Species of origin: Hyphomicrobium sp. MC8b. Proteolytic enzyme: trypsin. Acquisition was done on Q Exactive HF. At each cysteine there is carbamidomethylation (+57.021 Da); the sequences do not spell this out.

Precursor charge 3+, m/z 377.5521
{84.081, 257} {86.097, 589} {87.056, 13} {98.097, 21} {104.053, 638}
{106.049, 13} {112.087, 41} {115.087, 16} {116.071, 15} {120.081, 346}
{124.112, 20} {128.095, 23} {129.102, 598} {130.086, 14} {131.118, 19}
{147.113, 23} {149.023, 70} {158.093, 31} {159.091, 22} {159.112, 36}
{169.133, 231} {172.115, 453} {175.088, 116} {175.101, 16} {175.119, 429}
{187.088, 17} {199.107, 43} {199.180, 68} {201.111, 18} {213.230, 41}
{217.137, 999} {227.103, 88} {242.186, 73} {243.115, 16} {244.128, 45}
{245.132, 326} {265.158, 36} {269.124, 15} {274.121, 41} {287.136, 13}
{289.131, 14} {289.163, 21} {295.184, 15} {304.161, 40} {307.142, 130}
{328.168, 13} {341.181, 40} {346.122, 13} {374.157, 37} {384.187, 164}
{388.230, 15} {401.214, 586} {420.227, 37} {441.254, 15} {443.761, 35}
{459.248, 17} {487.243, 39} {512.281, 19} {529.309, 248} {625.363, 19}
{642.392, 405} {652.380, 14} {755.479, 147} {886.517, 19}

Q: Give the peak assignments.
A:
ion	m/z
y1	175.12
y2	304.16
y3	401.21
y3++	201.11
y4	529.31
y4++	265.16
y5	642.39
y6	755.48
y7	886.52
y7++	443.76
b2	245.13
y1-NH3	158.09
y2-NH3	287.14
y3-NH3	384.19
y4-NH3	512.28
y5-NH3	625.36
a2	217.14
int(PE-CO)	199.11
int(PE)	227.10
int(LK)	242.19
K-NH3 immonium	84.08
L/I immonium	86.10
M immonium	104.05
R-NH3 immonium	112.09

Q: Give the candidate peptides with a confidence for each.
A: MLMILKPER [confident]